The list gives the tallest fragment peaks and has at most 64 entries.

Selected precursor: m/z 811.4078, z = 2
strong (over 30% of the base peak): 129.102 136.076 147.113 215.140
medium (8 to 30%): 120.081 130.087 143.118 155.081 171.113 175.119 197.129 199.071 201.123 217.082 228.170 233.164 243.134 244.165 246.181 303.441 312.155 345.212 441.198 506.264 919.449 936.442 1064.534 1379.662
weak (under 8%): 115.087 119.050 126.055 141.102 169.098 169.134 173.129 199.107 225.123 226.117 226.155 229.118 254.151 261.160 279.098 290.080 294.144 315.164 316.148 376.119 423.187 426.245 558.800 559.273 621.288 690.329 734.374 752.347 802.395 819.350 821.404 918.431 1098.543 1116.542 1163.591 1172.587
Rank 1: ELSEVKDSLDMEVK
Match probability: 99%
Formula: C68H116N16O27S; Calculated mass: 1620.7917 Da; Precursor error: +5.8 ppm; Share of listed intensity explained: 46%; Backbone bonds with an ion: 10 of 13; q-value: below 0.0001; Measured neutral mass: 1620.801 Da; Stretches of unproven order: E1-L2, S3-E4, M11-E12
Ion assignments:
129.10  y1-H2O
147.11  y1
215.14  a2
130.09  y1-NH3
246.18  y2
1064.53  y9
936.44  y8
243.13  b2
312.16  b3-H2O
441.20  b4-H2O
506.26  y4
1379.66  y12
228.17  y2-H2O
225.12  b2-H2O
690.33  y12^2
1116.54  b10
821.40  y7
918.43  y8-H2O
1163.59  y10
802.40  precursor-H2O^2
376.12  internal DME
1098.54  b10-H2O
621.29  y5
734.37  y6
316.15  internal SEV

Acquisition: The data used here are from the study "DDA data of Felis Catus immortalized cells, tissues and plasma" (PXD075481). The sample is from Felis catus. Conditions of this sample: material: brain tissue; health: healthy. Proteolysis was carried out with trypsin. Measured on Q Exactive HF (HCD).